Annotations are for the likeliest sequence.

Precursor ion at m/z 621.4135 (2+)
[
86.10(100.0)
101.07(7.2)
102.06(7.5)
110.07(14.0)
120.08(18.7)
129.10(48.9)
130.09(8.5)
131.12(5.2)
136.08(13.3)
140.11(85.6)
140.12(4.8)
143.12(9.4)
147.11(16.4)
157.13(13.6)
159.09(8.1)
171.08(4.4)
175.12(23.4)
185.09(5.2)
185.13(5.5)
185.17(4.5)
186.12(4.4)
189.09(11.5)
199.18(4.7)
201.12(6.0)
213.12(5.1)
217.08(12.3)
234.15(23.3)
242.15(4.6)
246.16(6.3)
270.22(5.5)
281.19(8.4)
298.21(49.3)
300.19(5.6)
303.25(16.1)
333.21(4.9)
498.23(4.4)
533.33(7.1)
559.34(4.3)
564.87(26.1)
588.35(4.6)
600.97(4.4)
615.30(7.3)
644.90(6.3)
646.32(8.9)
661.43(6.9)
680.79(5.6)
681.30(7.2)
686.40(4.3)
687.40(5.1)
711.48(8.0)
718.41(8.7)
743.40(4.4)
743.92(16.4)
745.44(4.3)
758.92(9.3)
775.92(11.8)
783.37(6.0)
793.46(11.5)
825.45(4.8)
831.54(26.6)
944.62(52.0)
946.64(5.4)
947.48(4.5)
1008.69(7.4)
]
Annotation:
y1 +K 147.11
y2 +S 234.15
y3 +V 333.21
y5 +SL 533.33
y6 +K 661.43
y8 +GL 831.54
y9 +L 944.62
y10++ +K[Propionyl] 564.87
b2 +IK[Propionyl] 298.21
b9 1008.69
y1-H2O 129.10
y1-NH3 130.09
b2-NH3 281.19
a2 270.22
SL internal 201.12
SLV internal 300.19
imm. L/I 86.10
Best match: IK[Propionyl]LGLKSLVSK
Probability correct: 45%
Alternatives: IK[Propionyl]LGIKSLVSK (prob. 45%)
Mass alone cannot separate the I and L versions.

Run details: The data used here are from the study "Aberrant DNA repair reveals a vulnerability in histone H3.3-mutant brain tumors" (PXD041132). The biological material was derived from Homo sapiens. Sample details: strain: U2OS; material: cells (histone gel bands from total extract). The proteins were cleaved with trypsin. The measurements used Q Exactive HF as the mass spectrometer and HCD for fragmentation.